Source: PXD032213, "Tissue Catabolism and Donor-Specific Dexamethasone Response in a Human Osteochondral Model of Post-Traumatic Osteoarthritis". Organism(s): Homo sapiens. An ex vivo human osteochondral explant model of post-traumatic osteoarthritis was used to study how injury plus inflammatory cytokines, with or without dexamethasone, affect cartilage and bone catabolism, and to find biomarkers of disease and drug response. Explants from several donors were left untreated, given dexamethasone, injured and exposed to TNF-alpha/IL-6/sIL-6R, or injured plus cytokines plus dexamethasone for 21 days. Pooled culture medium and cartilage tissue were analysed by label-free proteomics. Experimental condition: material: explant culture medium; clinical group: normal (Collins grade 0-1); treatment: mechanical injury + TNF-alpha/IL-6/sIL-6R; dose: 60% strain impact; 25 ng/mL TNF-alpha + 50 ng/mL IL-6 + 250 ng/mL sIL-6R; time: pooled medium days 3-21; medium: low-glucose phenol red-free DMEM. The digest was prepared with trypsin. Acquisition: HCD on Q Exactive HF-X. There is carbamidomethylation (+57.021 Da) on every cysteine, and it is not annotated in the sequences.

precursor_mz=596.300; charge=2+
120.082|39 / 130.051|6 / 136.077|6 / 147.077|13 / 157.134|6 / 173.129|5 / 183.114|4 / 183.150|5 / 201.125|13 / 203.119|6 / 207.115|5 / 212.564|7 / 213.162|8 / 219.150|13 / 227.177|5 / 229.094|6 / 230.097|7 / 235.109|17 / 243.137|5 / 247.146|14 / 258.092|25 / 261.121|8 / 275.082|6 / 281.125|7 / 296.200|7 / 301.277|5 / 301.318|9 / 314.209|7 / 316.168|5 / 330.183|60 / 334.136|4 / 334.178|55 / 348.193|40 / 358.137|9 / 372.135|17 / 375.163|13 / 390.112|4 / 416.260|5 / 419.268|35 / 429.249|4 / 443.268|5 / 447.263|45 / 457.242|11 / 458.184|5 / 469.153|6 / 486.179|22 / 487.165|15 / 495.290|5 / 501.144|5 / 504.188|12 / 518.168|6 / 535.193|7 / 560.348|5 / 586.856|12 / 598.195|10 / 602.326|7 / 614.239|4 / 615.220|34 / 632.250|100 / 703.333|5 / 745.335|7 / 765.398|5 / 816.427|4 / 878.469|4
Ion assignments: {"imm. F": 120.082, "y1-NH3": 130.051, "y1": 147.077, "a2": 173.129, "b2-H2O": 183.114, "b2": 201.125, "int(SF-CO)": 207.115, "int(VI)": 213.162, "int(FV-CO)": 219.150, "int(NN)": 229.094, "int(PC-CO)": 230.097, "int(SF)": 235.109, "int(FV)": 247.146, "int(PC)": 258.092, "y2": 261.121, "int(CN)": 275.082, "int(SFV-H2O)": 316.168, "b3-H2O": 330.183, "int(SFV)": 334.178, "b3": 348.193, "y3-NH3": 358.137, "int(PCN)": 372.135, "y3": 375.163, "a4": 419.268, "b4-H2O": 429.249, "b4": 447.263, "int(PCNN)": 486.179, "y4-NH3": 518.168, "y4": 535.193, "b5": 560.348, "y5-NH3": 615.220, "y5": 632.250, "y6": 745.335}
ID: ISFVIPCNNQ (prob. 99%)
Molecular formula: C52H82N14O16S
Bonds covered: 8 of 9
Species: Homo sapiens
Residues the ladder does not order: I1-S2